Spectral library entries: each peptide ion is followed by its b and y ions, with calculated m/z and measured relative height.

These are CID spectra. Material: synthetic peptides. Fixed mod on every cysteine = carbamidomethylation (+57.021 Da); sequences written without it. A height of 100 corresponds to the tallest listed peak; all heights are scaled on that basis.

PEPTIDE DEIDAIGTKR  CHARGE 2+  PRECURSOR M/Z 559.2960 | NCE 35
<peaks>
(175.119 5.00) y1
(245.077 50.00) b2
(287.687 2.00) y5^2
(303.214 4.00) y2
(323.206 12.00) y6^2
(358.161 11.00) b3
(380.719 15.00) y7^2
(404.262 10.00) y3
(437.261 71.00) y8^2
(461.283 100.00) y4
(473.188 16.00) b4
(501.783 56.01) y9^2
(544.225 31.01) b5
(574.367 42.99) y5
(645.404 56.98) y6
(657.309 7.00) b6
(714.330 3.00) b7
(760.431 85.01) y7
(815.378 2.00) b8
(873.515 23.00) y8
</peaks>

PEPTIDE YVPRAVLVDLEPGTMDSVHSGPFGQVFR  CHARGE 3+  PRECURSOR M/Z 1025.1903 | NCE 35
<peaks>
(322.187 2.00) y2
(377.206 1.00) y6^2
(421.256 3.00) y3
(425.732 2.00) y7^2
(449.779 2.00) b8^2
(516.293 3.00) b4
(549.314 3.00) y4
(566.288 15.00) y10^2
(587.330 3.00) b5
(606.336 7.00) y5
(615.823 2.00) y11^2
(628.356 2.00) b11^2
(659.339 12.00) y12^2
(676.882 3.00) b12^2
(686.398 7.00) b6
(705.393 2.00) b13^2
(716.852 6.00) y13^2
(753.404 4.00) y6
(755.917 4.00) b14^2
(782.372 6.00) y14^2
(799.482 5.00) b7
(821.437 3.00) b15^2
(832.896 10.00) y15^2
(850.457 29.00) y7
(861.407 4.00) y16^2
(878.951 6.00) b16^2
(898.551 15.00) b8
(907.478 46.00) y8
(909.933 100.00) y17^2
(922.467 4.00) b17^2
(972.001 8.00) b18^2
(974.455 7.00) y18^2
(994.510 75.98) y9
(1013.578 54.98) b9
(1030.997 2.00) y19^2
(1040.530 12.00) b19^2
(1084.046 20.00) b20^2
(1088.510 10.00) y20^2
(1112.557 13.00) b21^2
(1126.662 16.00) b10
(1131.569 36.01) y10
(1138.044 5.00) y21^2
(1161.083 4.00) b22^2
(1194.586 12.00) y22^2
(1230.638 9.00) y11
(1234.618 8.00) b23^2
(1244.120 6.00) y23^2
(1255.704 79.98) b11
(1263.128 6.00) b24^2
(1279.639 7.00) y24^2
(1317.670 13.00) y12
(1327.158 4.00) b25^2
(1352.757 3.00) b12
(1357.690 6.00) y25^2
(1376.692 9.00) b26^2
(1406.216 6.00) y26^2
(1409.779 4.00) b13
(1432.697 5.00) y13
(1450.226 12.00) b27^2
(1455.750 3.00) y27^2
(1510.826 3.00) b14
(1563.737 5.00) y14
(1641.867 2.00) b15
(1756.894 8.00) b16
(1818.859 8.00) y17
(1942.994 10.00) b18
</peaks>

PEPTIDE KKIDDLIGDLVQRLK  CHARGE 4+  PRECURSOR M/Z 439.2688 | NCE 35
<peaks>
(200.783 2.00) b5^3
(243.158 1.00) b4^2
(300.671 2.00) b5^2
(322.216 1.00) y5^2
(347.885 10.00) y9^3
(357.213 6.00) b6^2
(378.758 16.00) y6^2
(385.580 2.00) y10^3
(413.755 8.00) b7^2
(416.298 1.00) y3
(464.782 100.00) y8^2
(485.308 1.00) b4
(499.779 6.00) b9^2
(521.324 36.01) y9^2
(542.658 2.00) y14^3
(544.357 6.00) y4
(556.322 2.00) b10^2
(577.866 10.00) y10^2
(600.335 2.00) b5
(635.380 7.00) y11^2
(643.425 2.00) y5
(713.419 4.00) b6
</peaks>

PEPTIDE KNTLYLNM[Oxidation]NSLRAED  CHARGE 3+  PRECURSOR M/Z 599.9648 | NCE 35
<peaks>
(243.145 1.39) b2
(245.616 8.34) y4^2
(263.087 4.17) y2
(334.124 6.95) y3
(344.193 2.78) b3
(345.674 1.39) y6^2
(367.216 2.78) b6^2
(402.696 4.17) y7^2
(424.237 4.17) b7^2
(457.277 13.89) b4
(476.214 22.22) y8^2
(490.226 26.38) y4
(497.755 31.93) b8^2
(533.235 30.55) y9^2
(554.776 12.50) b9^2
(589.777 36.11) y10^2
(603.310 19.44) y5
(620.340 29.16) b5
(654.834 8.34) b11^2
(671.309 29.16) y11^2
(690.342 20.84) y6
(727.851 2.78) y12^2
(733.424 86.11) b6
(768.404 36.11) b13^2
(778.375 2.78) y13^2
(804.385 23.62) y7
(832.925 100.00) b14^2
(835.396 4.17) y14^2
(847.467 15.27) b7
(951.420 4.17) y8
(994.503 4.17) b8
(1065.463 2.78) y9
</peaks>